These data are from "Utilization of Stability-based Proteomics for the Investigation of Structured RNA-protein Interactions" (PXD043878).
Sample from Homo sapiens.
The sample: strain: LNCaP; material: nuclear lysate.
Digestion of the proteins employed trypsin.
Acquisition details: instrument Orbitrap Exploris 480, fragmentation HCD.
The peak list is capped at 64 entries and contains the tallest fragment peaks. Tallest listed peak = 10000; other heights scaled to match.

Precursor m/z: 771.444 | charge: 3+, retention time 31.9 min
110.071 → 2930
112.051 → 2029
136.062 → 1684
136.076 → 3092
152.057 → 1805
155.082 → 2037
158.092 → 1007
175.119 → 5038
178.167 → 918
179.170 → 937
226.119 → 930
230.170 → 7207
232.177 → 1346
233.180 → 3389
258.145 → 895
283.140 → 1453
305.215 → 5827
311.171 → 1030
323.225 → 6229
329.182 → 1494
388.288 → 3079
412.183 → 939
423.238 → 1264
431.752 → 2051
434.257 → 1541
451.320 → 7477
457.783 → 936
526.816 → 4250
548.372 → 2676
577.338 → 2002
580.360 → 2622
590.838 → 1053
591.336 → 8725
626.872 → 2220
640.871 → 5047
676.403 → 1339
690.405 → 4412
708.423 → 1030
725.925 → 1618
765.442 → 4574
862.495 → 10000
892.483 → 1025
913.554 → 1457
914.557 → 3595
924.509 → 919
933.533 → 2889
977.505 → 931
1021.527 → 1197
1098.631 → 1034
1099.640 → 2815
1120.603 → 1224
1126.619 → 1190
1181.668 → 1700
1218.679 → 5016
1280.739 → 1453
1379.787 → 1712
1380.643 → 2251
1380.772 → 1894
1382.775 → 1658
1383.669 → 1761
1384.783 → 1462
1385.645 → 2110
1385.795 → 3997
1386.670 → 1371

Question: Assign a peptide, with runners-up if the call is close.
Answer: {"(tmtpro)-EK(tmtpro)ADEVVAPGQEK(tmtpro)": "99%"}

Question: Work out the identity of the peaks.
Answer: y1 = 451.320, y2 = 580.360, y3 = 708.423, y4 = 765.442, y5 = 862.495, y5^2+ = 431.752, y6 = 933.533, b1 = 434.257, b4^2+ = 526.816, b5 = 1181.668, b5^2+ = 591.336, b6 = 1280.739, b6^2+ = 640.871, b7^2+ = 690.405, b8^2+ = 725.925, y5-17^2+ = 423.238, APG internal = 226.119, PGQ internal = 283.140, PGQE internal = 412.183, tag ion = 305.215

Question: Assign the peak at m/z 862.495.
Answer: Ion y5 is the peak at m/z 862.495: the last 5 residues (PGQEK), charge 1+.